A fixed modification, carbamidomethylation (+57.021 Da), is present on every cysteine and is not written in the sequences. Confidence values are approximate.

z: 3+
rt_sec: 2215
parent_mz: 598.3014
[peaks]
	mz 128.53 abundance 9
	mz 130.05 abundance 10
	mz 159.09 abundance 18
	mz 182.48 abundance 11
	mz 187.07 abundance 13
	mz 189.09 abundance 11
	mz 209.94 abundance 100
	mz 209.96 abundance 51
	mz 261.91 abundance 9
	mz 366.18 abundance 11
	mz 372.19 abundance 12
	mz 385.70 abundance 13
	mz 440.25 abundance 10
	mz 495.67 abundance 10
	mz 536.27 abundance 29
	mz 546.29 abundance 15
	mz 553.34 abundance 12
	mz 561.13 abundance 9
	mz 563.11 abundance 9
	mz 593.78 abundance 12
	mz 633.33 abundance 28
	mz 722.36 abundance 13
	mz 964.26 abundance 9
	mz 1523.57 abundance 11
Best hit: IGWHIDPFGHSATQAR, 90%
Mods: none; Theoretical neutral mass: 1791.8805 Da; Precursor mass error: +1.0 ppm; Explained intensity: 32%; Bond coverage: 5 of 15; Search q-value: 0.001; Protein match: Lysosomal alpha-mannosidase (manA, P34098); Organism: Dictyostelium discoideum; Neutral mass: 1791.882 Da
Fragment assignments:
- y5, 546.29
- y6 +S, 633.33
- y7++ +H, 385.70
- y10++ +PFG, 536.27
- y11++ +D, 593.78
- b6, 722.36
- int(ATQA), 372.19
- imm(W), 159.09

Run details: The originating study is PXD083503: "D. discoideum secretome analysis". Species of origin: Dictyostelium discoideum. Recorded for this sample: material: culture supernatant (secretome); treatment: starvation; time: 6 h; medium: phosphate buffer-sorbitol with 100 µM CaCl2. Digestion enzyme: trypsin. Data acquired on Q Exactive.